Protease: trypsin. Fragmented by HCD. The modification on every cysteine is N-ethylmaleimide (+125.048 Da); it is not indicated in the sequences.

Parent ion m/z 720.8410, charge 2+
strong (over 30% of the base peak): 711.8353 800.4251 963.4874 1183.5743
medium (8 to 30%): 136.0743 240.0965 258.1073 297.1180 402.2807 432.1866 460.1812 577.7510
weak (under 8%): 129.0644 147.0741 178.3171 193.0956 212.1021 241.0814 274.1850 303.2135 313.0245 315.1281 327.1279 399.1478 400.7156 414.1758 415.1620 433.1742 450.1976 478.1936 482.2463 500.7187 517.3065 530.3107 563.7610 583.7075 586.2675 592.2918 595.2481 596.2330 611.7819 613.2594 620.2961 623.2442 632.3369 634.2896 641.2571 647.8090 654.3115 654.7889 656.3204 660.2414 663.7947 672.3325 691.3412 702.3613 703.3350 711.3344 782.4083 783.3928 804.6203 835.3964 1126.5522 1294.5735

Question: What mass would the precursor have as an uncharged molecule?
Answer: The neutral mass is 1439.667 Da, from (m/z − 1.00728) × 2.

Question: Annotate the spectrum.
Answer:
  303.2135 y2+
  402.2807 y3+
  517.3065 y4+
  632.3369 y5+
  800.4251 y7+
  400.7156 y7++
  963.4874 y8+
  482.2463 y8++
  1126.5522 y9+
  1183.5743 y10+
  592.2918 y10++
  656.3204 y11++
  258.1073 b2+
  315.1281 b3+
  478.1936 b4+
  641.2571 b5+
  1294.5735 b11+
  782.4083 y7-H2O+
  783.3928 y7-NH3+
  647.8090 y11-NH3++
  240.0965 b2-H2O+
  241.0814 b2-NH3+
  297.1180 b3-H2O+
  460.1812 b4-H2O+
  623.2442 b5-H2O+
  450.1976 a4+
  613.2594 a5+
  711.8353 precursor-H2O++
  399.1478 internal-PADD
  136.0743 Imm-Y

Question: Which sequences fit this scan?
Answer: EQGYYPADDVRK
Confidence: confident, 99%
Lower-ranked matches: none

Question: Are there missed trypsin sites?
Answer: The missed-cleavage count is 1, with no cut after R11.

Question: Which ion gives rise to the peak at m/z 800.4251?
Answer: You are looking at y7+ at m/z 800.4251, which corresponds to the last 7 residues (PADDVRK), charge 1+.

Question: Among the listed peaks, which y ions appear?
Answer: y2, y3, y4, y5, y7, y8, y9, y10 and y11.

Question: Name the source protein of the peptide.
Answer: 60S ribosomal protein L6 (Rt10032_c14g5295, A0A511KLN4, Rhodotorula toruloides), residues 44 to 55 (shared; other genes: 3).